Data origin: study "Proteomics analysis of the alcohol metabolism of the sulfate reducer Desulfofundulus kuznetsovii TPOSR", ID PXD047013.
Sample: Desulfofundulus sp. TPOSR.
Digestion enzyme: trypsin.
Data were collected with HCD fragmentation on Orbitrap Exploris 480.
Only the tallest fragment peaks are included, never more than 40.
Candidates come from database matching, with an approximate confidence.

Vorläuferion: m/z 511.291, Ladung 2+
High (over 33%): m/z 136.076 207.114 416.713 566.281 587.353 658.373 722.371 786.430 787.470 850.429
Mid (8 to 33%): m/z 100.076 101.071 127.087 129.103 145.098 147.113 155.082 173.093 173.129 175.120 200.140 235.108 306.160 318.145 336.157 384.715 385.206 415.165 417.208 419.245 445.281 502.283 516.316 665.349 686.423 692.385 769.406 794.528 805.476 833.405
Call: AYTVAAGQLK
Assignment confidence: confident
Other contenders: none
Intensity explained: 39%
Source protein: Alanine--tRNA ligase (alaS, A0A1M6ID53)
Residues: 868-877
Precursor neutral mass: 1020.567 Da
Peaks accounted for: immonium Q (101.07), y1-H2O (129.10), immonium Y (136.08), y1 (147.11), a2 (207.11), b2 (235.11), b3-H2O (318.15), b3 (336.16), y4 (445.28), parent-H2O++ (502.28), y5 (516.32), y6 (587.35), y7 (686.42), y8 (787.47)